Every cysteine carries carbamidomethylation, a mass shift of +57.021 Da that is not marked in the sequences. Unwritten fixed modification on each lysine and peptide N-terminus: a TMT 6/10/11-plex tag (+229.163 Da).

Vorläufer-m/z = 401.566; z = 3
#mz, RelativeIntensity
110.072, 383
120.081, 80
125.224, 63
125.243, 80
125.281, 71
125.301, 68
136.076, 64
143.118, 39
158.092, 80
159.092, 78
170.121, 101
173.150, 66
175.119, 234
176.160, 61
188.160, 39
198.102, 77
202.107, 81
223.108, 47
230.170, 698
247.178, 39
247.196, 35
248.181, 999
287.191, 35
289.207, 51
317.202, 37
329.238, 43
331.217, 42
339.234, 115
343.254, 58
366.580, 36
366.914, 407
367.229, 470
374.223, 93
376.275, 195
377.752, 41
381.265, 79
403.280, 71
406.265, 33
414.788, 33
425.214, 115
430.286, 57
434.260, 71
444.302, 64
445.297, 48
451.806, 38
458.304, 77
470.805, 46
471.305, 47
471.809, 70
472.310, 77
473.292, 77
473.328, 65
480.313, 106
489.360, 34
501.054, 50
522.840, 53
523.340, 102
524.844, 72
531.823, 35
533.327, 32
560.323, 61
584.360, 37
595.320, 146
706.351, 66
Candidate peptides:
1) HLQGISYR: very high
Intensity explained: 36%
Bond coverage: 5 of 7
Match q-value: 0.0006
Protein match: Glycogen debranching enzyme (agla, A0A8C5CN60)
Location: 1214-1221
Order taken from the database: G4-I5, S6-Y7
Identified fragments: y1 at 175.12, y3 at 425.21, y5 at 595.32, b1 at 367.23, b2 at 480.31, y1-NH3 at 158.09, y6-NH3 at 706.35, a1 at 339.23, imm. H at 110.07, imm. Y at 136.08, tag ion at 230.17

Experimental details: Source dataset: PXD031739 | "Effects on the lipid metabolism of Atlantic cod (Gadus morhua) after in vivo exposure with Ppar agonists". Taxon: Gadus morhua. Recorded for this sample: material: liver. The enzyme used for digestion was trypsin. Acquisition details: instrument Q Exactive, fragmentation HCD.